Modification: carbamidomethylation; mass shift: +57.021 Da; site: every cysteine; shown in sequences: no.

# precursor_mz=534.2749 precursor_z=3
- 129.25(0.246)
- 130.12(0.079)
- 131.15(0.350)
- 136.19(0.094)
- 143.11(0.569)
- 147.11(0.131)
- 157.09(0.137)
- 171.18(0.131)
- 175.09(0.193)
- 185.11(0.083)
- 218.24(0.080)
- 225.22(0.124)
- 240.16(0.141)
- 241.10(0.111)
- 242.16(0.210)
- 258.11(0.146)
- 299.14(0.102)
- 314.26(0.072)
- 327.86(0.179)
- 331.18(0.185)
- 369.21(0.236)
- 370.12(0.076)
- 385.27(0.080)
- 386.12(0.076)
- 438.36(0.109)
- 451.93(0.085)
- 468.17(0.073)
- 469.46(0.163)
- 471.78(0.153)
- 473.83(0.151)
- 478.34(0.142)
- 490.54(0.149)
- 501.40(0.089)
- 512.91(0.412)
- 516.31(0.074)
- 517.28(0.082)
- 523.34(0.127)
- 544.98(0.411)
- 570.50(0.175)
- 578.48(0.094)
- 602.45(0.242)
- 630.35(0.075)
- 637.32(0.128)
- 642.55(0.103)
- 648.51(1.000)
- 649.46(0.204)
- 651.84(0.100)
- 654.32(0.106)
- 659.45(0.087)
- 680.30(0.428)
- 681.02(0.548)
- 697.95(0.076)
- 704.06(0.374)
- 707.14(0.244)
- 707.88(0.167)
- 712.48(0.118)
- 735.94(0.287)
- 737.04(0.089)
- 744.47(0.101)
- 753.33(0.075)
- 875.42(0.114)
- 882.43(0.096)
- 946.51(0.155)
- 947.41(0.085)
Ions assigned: 175.09 -> y_1 +R, 331.18 -> y_2 +R, 654.32 -> y_5 +PPE, 327.86 -> y_5^2, 451.93 -> y_7^2 +M(ox)T, 501.40 -> y_8^2 +V, 544.98 -> y_9^2 +S, 602.45 -> y_10^2 +D, 651.84 -> y_11^2 +V, 680.30 -> y_12^2 +G, 744.47 -> y_13^2 +Q, 242.16 -> b_2 +LQ, 299.14 -> b_3 +G, 157.09 -> y_1-18, 314.26 -> y_2-17, 637.32 -> y_5-17
Peptide call: LQGVDSVM(ox)TPPERR (confident)
Modified residues: oxidation on M8; Precursor error: -0.6 ppm; Matched intensity: 24%; Bond coverage: 10 of 13; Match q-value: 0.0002; Species: Escherichia coli

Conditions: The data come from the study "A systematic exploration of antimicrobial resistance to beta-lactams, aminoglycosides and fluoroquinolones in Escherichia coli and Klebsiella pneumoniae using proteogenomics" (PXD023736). Organism: Escherichia coli. Experimental condition: material: cell pellet; medium: Mueller-Hinton II broth; time: overnight culture. Digestion of the proteins employed trypsin. For these measurements the instrument was Orbitrap Fusion Lumos and fragmentation was done by HCD. Fragment tolerance: 0.5 m/z.